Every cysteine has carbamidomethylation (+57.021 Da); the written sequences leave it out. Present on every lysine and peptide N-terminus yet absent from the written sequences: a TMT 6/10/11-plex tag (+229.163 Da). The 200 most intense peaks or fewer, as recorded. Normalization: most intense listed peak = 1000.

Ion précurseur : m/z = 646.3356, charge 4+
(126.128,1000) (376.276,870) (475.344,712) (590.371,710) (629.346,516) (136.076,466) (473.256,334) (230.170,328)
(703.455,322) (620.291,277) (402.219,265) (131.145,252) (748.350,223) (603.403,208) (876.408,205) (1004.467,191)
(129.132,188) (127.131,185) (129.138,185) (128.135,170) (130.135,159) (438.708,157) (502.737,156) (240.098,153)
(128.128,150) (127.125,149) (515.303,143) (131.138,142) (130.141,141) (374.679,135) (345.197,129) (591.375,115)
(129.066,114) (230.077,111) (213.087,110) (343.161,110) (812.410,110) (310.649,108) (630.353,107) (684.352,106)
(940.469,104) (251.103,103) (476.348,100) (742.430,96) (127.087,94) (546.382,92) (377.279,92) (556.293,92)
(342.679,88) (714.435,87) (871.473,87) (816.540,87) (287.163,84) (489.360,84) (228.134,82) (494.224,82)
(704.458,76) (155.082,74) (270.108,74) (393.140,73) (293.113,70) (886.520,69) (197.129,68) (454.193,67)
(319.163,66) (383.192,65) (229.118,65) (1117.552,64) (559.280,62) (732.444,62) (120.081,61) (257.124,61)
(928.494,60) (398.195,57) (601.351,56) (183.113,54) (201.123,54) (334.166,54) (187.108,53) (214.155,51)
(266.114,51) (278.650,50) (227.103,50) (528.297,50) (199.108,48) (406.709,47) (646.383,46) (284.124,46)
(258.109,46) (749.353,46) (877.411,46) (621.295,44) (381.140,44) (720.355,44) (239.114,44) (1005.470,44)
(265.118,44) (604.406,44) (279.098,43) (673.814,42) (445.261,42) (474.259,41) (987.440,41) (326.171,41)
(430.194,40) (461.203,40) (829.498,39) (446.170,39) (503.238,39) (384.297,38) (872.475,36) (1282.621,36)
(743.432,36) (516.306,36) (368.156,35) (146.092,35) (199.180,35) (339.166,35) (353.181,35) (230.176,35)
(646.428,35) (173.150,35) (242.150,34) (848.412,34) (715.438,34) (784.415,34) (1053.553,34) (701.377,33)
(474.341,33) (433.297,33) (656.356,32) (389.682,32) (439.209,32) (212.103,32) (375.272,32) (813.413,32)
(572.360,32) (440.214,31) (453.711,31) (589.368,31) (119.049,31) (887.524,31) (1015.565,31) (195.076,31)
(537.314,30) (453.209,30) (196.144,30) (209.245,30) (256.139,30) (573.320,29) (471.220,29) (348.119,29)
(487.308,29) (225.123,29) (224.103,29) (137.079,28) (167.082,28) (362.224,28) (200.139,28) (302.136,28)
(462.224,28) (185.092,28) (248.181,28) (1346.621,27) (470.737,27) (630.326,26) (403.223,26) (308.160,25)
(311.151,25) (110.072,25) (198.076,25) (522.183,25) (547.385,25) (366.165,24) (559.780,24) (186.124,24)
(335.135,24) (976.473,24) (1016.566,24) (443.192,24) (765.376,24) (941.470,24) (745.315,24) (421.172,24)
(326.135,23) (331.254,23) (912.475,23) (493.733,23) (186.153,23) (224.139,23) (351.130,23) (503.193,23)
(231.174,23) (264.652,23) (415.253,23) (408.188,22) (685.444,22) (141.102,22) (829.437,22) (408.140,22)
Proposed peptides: {"DQM(+15.99)QQQLNDYEQLLDVK": "almost certain"}
Mass error: +1.3 ppm
Matched intensity: 60%
Cleavages seen: 13 of 16
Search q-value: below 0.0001
Protein match: Lamin-B1 (LMNB1, P20700)
Species: Homo sapiens
Observed mass: 2581.313 Da
Order taken from the database: N8-D9, Y10-Q12
Peak annotations:
- 126.128: reporter ion
- 127.125: reporter ion
- 127.131: reporter ion
- 128.128: reporter ion
- 128.135: reporter ion
- 129.132: reporter ion
- 129.138: reporter ion
- 130.135: reporter ion
- 130.141: reporter ion
- 131.138: reporter ion
- 131.145: reporter ion
- 136.076: immonium Y
- 137.079: immonium Y isotope
- 200.139: int(LN-CO)
- 201.123: int(LD-CO)
- 214.155: int(QL-CO)
- 228.134: int(LN)
- 229.118: int(LD)
- 230.077: int(ND)
- 230.170: intact tag
- 231.174: intact tag isotope
- 240.098: int(EQ-H2O)
- 242.150: int(QL)
- 251.103: int(DY-CO)
- 257.124: int(QQ)
- 258.109: int(EQ)
- 265.118: int(YE-CO)
- 279.098: int(DY)
- 293.113: int(YE)
- 343.161: int(LND)
- 345.197: b1
- 376.276: y1
- 377.279: y1 isotope
- 393.140: int(NDY)
- 408.140: int(DYE)
- 421.172: int(YEQ)
- 445.261: a2
- 471.220: int(QLND)
- 473.256: b2
- 474.259: b2 isotope
- 475.344: y2
- 476.348: y2 isotope
- 522.183: int(NDYE)
- 556.293: b3-CH4SO
- 572.360: y3-H2O
- 590.371: y3
- 591.375: y3 isotope
- 620.291: b3
- 621.295: b3 isotope
- 684.352: b4-CH4SO
- 685.444: y4-H2O
- 703.455: y4
- 704.458: y4 isotope
- 720.355: a4
- 748.350: b4
- 749.353: b4 isotope
- 812.410: b5-CH4SO
- 813.413: b5-CH4SO isotope
- 816.540: y5
- 848.412: a5
- 876.408: b5
- 877.411: b5 isotope
- 940.469: b6-CH4SO
- 941.470: b6-CH4SO isotope
- 976.473: a6
- 987.440: b6-NH3
- 1004.467: b6
- 1005.470: b6 isotope
- 1053.553: b7-CH4SO
- 1117.552: b7
- 1282.621: b9-CH4SO
- 1346.621: b9

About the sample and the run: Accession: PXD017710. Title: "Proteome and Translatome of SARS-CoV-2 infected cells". Sample origin: Homo sapiens. Experimental condition: run type: fraction series; material: cells; fraction: 3. Protein cleavage by trypsin. The spectra come from Q Exactive HF, and fragmentation was by HCD.